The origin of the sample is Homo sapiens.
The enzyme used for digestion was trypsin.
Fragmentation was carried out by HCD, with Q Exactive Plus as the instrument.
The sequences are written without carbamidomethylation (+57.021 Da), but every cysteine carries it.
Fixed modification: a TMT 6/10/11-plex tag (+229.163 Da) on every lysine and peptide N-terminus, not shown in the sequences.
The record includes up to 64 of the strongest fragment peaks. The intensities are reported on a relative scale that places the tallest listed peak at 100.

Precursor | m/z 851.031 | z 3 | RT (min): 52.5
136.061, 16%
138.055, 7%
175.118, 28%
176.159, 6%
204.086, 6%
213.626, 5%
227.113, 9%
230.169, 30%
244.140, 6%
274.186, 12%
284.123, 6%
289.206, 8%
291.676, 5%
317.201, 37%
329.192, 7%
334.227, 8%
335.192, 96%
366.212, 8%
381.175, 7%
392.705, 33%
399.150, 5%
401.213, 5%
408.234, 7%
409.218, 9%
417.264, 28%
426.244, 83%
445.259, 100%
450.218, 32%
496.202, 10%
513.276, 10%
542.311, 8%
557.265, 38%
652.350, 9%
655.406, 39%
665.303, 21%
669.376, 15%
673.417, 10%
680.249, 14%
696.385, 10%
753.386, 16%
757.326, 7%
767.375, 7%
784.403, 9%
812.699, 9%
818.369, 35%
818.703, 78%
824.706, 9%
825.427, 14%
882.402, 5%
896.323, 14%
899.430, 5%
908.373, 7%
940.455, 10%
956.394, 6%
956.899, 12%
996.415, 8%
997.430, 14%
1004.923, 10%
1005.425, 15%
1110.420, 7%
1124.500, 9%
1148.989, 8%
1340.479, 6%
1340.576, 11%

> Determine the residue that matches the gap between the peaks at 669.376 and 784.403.
The interval measures 115.027 and matches aspartate (D), residue mass 115.027.

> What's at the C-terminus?
Arginine, symbol R.

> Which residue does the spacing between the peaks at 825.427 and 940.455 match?
The gap comes to 115.028. The residue that fits is aspartate (D), residue mass 115.027.

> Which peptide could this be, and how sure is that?
SQPPGEDS[Phospho]DTDVDDDSRPPGR (99%)

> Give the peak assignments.
175.118 = y1, 213.626 = y4++, 230.169 = whole tag, 244.140 = SR internal, 284.123 = PGE internal, 289.206 = a1, 291.676 = y5++, 317.201 = b1, 329.192 = y3, 335.192 = y6++, 381.175 = PPGE internal, 392.705 = y7++, 399.150 = PGED internal, 408.234 = y4-H2O, 409.218 = y4-NH3, 417.264 = a2, 426.244 = y4, 445.259 = b2, 450.218 = y8++, 496.202 = PPGED internal, 542.311 = b3, 557.265 = y10++, 652.350 = y6-NH3, 665.303 = y12++, 669.376 = y6, 696.385 = b5, 757.326 = y14-H3PO4++, 767.375 = y7-NH3, 784.403 = y7, 818.369 = p-H3PO4+++, 818.703 = p-H3PO4+++ M+1, 825.427 = b6, 882.402 = y8-NH3, 899.430 = y8, 940.455 = b7, 956.394 = y18-H3PO4++, 956.899 = y18-H3PO4++ M+1, 997.430 = y9-NH3, 1004.923 = y19-H3PO4++, 1005.425 = y19-H3PO4++ M+1, 1124.500 = b9-H3PO4, 1340.576 = b11-H3PO4